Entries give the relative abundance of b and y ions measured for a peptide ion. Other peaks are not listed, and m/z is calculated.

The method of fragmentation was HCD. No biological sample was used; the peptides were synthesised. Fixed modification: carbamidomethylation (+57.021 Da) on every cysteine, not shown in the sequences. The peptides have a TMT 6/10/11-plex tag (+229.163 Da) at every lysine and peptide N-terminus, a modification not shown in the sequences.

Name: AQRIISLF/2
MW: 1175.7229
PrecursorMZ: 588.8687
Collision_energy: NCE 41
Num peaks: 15
166.086 59 y1
279.170 14 y2
301.207 62 b1
349.729 34 b4(2+)
406.271 34 b5(2+)
429.266 66 b2
449.787 100 b6(2+)
479.286 3 y4
506.329 31 b7(2+)
585.367 34 b3
698.451 14 b4
748.472 17 y6
811.535 14 b5
876.530 28 y7
898.567 24 b6

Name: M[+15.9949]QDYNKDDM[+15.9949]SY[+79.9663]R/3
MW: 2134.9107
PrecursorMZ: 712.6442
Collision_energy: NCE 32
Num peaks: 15
175.119 40 y1
377.206 13 b1
418.149 13 y2
505.181 12 y3
505.264 6 b2
620.291 71 b3
627.831 14 b6(2+)
652.216 60 y4
742.858 100 b8(2+)
758.821 99 y9(2+)
767.243 33 y5
816.376 13 b9(2+)
859.892 6 b10(2+)
880.363 9 y11(2+)
981.407 12 b11(2+)

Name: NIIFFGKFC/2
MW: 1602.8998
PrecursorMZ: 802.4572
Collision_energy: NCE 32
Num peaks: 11
344.213 61 b1
457.297 59 b2
570.381 68 b3
639.902 70 b7(2+)
713.437 57 b8(2+)
717.450 41 b4
740.396 52 y4
887.465 50 y5
1034.533 100 y6
1147.617 46 y7
1260.701 23 y8

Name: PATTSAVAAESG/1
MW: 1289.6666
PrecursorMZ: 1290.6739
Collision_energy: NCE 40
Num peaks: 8
327.223 5 b1
398.260 67 b2
499.308 46 b3
600.355 52 b4
687.387 100 b5
758.425 63 b6
857.493 33 b7
928.530 13 b8

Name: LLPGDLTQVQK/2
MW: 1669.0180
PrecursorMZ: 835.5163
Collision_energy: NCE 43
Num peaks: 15
343.254 100 b1
376.276 21 y1
456.338 37 b2
504.334 20 y2
603.403 12 y3
610.413 2 b4
725.440 15 b5
731.461 6 y4
832.509 4 y5
838.524 3 b6
939.571 2 b7
945.593 4 y6
1067.630 2 b8
1117.641 2 y8
1214.694 6 y9

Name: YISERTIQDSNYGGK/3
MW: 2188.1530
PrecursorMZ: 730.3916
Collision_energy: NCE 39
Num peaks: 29
376.276 58 y1
393.234 56 b1
433.297 40 y2
439.750 14 b5(2+)
490.319 95 y3
506.318 38 b2
546.816 9 b7(2+)
593.350 20 b3
610.845 12 b8(2+)
653.382 46 y4
668.359 100 b9(2+)
711.875 10 b10(2+)
722.392 27 b4
734.391 17 y11(2+)
767.425 21 y5
768.896 22 b11(2+)
842.429 12 y13(2+)
850.428 5 b12(2+)
854.457 67 y6
878.493 6 b5
878.939 6 b13(2+)
898.971 17 y14(2+)
907.450 6 b14(2+)
969.484 15 y7
979.541 5 b6
1097.542 9 y8
1210.627 5 y9
1220.684 4 b8
1335.711 8 b9

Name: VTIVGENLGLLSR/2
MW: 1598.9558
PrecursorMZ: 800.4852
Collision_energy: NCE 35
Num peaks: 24
175.119 29 y1
262.151 7 y2
329.239 72 b1
375.235 6 y3
430.286 51 b2
488.319 3 y4
543.370 48 b3
545.341 10 y5
642.439 42 b4
658.425 8 y6
699.460 12 b5
772.468 29 y7
828.503 23 b6
901.510 7 y8
942.546 30 b7
958.532 57 y9
1055.630 11 b8
1057.600 54 y10
1112.651 28 b9
1170.684 30 y11
1225.735 14 b10
1271.732 100 y12
1338.819 5 b11
1425.851 12 b12

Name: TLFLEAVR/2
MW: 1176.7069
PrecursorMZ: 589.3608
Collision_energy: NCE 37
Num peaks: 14
175.119 100 y1
274.187 5 y2
331.218 32 b1
345.224 54 y3
444.302 28 b2
474.267 6 y4
587.351 11 y5
591.370 60 b3
704.454 46 b4
734.420 21 y6
833.497 76 b5
847.504 27 y7
904.534 56 b6
1003.603 15 b7